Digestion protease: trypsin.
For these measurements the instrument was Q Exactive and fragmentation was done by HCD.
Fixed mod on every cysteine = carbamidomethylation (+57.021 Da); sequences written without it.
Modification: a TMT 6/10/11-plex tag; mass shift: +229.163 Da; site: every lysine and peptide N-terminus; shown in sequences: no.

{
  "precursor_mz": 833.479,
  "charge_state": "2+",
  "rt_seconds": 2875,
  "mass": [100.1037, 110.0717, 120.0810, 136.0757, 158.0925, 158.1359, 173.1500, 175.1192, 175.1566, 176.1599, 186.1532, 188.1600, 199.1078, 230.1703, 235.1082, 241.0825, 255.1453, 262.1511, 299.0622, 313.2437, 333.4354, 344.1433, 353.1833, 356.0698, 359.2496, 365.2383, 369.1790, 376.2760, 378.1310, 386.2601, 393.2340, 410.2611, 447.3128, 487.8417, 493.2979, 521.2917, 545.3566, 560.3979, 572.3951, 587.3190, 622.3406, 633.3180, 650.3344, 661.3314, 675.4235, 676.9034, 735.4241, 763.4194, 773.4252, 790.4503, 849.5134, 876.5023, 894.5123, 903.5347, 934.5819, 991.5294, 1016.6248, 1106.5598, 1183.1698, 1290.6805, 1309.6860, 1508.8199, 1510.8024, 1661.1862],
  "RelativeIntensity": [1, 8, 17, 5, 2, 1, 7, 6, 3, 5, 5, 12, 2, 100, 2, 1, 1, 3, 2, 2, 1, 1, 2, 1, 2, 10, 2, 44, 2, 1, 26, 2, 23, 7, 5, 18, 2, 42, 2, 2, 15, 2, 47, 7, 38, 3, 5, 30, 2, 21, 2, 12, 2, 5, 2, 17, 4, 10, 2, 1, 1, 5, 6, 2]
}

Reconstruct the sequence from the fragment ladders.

The precursor sits at m/z 833.479 with charge 2+, so the neutral mass is 1664.943 Da.

The y series is read from the C-terminus and starts from water plus a proton (19.018):
y1 376.2760: +357.2582 = K(+229.16)
y2 447.3128: +71.0368 = A
y3 560.3979: +113.0851 = L/I
y4 675.4235: +115.0256 = D
y5 790.4503: +115.0268 = a mass that would fit D
y6 903.5347: +113.0844 = L/I
y7 1016.6248: +113.0901 = L/I
Between the last y ion and the whole peptide (MH+): 649.33 = residues left unassigned

b ladder from the N-terminus, baseline proton = 1.007:
b1 393.2340: +392.2267 = Y with the terminal +229.16
b2 521.2917: +128.0577 = Q
b3 650.3344: +129.0427 = E
b4 763.4194: +113.0850 = L/I
b5 876.5023: +113.0829 = L/I
b6 991.5294: +115.0271 = a mass that would fit D
b7 1106.5598: +115.0304 = D
b9 1290.6805: +184.1207 = a gap, perhaps A + L/I
From the end of the b ladder to the whole peptide (MH+, less water): 357.26 = K(+229.16)

Reading, N- to C-terminus: YQELL[115.0271 Da]DLAK (unresolved stretches are given as masses). Read L as L or I.

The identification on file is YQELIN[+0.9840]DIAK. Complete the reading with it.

115.0271 Da is N[+0.9840], whose residues add up to 115.027.
Total: 1664.939 Da calculated, 1664.943 Da from the precursor.

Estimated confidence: 99%
Peaks accounted for: {"376.28": "y1", "447.31": "y2", "560.40": "y3", "675.42": "y4", "790.45": "y5", "903.53": "y6", "1016.62": "y7", "393.23": "b1", "521.29": "b2", "650.33": "b3", "763.42": "b4", "876.50": "b5", "991.53": "b6", "1106.56": "b7", "1290.68": "b9", "359.25": "y1-17", "773.43": "y5-17", "365.24": "a1", "493.30": "a2", "622.34": "a3", "735.42": "a4", "344.14": "internal IN[+0.9840]D", "136.08": "imm(Y)", "230.17": "tag ion"}